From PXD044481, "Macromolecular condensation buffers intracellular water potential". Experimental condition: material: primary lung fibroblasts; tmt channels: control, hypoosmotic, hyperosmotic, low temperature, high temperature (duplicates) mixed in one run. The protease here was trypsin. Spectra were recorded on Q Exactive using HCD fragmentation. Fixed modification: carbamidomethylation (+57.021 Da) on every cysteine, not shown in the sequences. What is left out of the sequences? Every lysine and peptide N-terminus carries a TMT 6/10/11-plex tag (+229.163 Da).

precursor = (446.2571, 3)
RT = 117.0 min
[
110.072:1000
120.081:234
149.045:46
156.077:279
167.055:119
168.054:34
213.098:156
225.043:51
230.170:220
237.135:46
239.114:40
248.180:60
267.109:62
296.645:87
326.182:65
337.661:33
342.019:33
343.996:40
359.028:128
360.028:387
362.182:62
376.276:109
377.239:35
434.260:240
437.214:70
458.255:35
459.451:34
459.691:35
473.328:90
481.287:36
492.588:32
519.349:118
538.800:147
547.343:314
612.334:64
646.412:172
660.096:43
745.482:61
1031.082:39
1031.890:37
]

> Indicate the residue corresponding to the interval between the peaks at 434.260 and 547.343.
The gap is 113.083, which matches leucine or isoleucine (L/I), residue mass 113.084.

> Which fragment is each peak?
* 110.072 = H immonium
* 120.081 = F immonium
* 156.077 = y1
* 213.098 = y2
* 230.170 = intact tag
* 237.135 = internal VH
* 239.114 = internal HE-28
* 267.109 = internal HE
* 296.645 = y5^2+
* 326.182 = y3
* 377.239 = b1
* 434.260 = b2
* 437.214 = y4-18
* 519.349 = a3
* 547.343 = b3
* 646.412 = b4
* 745.482 = b5

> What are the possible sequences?
FGIVVHELGH (confidence 0.99)

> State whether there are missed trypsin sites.
None.

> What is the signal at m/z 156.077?
It is y1 at m/z 156.077: the last residue (H), charge 1+.